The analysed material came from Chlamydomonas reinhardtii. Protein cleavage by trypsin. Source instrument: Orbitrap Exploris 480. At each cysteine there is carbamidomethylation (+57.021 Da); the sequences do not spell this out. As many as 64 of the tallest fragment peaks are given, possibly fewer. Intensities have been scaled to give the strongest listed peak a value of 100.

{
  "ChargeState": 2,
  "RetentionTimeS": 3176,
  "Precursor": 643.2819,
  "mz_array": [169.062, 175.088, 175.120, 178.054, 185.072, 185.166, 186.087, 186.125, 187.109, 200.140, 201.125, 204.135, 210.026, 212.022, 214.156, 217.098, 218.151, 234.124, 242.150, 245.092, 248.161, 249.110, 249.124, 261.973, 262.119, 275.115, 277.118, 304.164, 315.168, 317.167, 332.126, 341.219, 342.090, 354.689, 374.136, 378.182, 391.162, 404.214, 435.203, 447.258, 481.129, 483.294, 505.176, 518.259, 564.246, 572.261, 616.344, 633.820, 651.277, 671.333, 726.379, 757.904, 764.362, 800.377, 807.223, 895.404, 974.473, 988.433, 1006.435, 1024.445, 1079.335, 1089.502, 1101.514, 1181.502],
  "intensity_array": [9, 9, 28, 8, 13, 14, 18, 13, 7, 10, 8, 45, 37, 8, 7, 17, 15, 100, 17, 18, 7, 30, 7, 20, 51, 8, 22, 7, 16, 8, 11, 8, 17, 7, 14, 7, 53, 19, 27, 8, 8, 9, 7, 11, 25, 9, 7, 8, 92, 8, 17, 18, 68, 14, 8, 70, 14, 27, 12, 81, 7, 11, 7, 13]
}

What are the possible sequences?
NFEMLSEGCAK (high, 99%)

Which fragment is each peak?
y2 at 218.151 | y3 at 378.182 | y4 at 435.203 | y5 at 564.246 | y6 at 651.277 | y7 at 764.362 | y8 at 895.404 | y9 at 1024.445 | b2 at 262.119 | b3 at 391.162 | y2-H2O at 200.140 | y2-NH3 at 201.125 | y9-H2O at 1006.435 | b2-NH3 at 245.092 | b3-NH3 at 374.136 | b4-NH3 at 505.176 | a2 at 234.124 | int. FE-CO at 249.124 | int. FE at 277.118